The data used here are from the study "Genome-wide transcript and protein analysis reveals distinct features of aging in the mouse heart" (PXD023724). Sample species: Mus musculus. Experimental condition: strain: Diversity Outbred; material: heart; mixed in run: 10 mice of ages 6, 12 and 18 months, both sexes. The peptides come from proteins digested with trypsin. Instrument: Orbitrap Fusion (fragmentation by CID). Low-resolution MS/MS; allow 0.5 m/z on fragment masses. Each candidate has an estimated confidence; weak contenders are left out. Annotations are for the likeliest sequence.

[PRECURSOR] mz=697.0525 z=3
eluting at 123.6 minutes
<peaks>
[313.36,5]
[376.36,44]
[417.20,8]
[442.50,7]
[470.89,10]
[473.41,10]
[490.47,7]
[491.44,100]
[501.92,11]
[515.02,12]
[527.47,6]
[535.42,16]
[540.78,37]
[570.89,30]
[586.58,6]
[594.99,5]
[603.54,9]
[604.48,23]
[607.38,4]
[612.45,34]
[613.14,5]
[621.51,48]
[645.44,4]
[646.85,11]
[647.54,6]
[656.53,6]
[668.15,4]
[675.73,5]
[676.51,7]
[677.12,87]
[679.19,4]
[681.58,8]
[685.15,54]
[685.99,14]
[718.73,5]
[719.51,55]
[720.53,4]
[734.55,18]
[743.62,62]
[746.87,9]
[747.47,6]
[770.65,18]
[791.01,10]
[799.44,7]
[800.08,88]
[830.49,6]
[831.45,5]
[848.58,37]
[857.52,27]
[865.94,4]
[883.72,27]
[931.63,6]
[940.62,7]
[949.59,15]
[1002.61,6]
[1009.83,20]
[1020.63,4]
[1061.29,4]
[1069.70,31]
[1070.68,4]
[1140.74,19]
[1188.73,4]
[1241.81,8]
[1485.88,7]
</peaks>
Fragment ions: y1 376.36 | b7 2+ 470.89 | y2-H2O 473.41 | y2 491.44 | y7-H2O 2+ 501.92 | b3 527.47 | b8 2+ 535.42 | b9 2+ 570.89 | y9-H2O 2+ 594.99 | y3 604.48 | b10-H2O 2+ 612.45 | b10 2+ 621.51 | b4 656.53 | b11-H2O 2+ 677.12 | y4 719.51 | y4 isotope 720.53 | b12-H2O 2+ 734.55 | b12 2+ 743.62 | b5 770.65 | b13-H2O 2+ 791.01 | b13 2+ 800.08 | y5-H2O 830.49 | y5 848.58 | b14 2+ 857.52 | b6 883.72 | y6-H2O 931.63 | b7 940.62 | y6 949.59 | y7-H2O 1002.61 | y7 1020.63 | b8 1069.70 | b8 isotope 1070.68 | b9 1140.74 | y9-H2O 1188.73 | b10 1241.81 | b12 1485.88
Suggested sequence: (+229.16)-ILAENLGEATEDLDK(+229.16) (secure)
Modified residues: a TMT 6/10/11-plex tag on the N-terminus and a TMT 6/10/11-plex tag on K15 | Monoisotopic mass: 2088.1356 Da | Precursor mass error: +0.0 ppm | Bonds covered: 12 of 14 | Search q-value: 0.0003 | Protein match: Intermembrane lipid transfer protein VPS13C (Vps13c, Q8BX70) | Protein positions: 1364-1378 | Observed mass: 2088.136 Da | Stretches of unproven order: I1-A3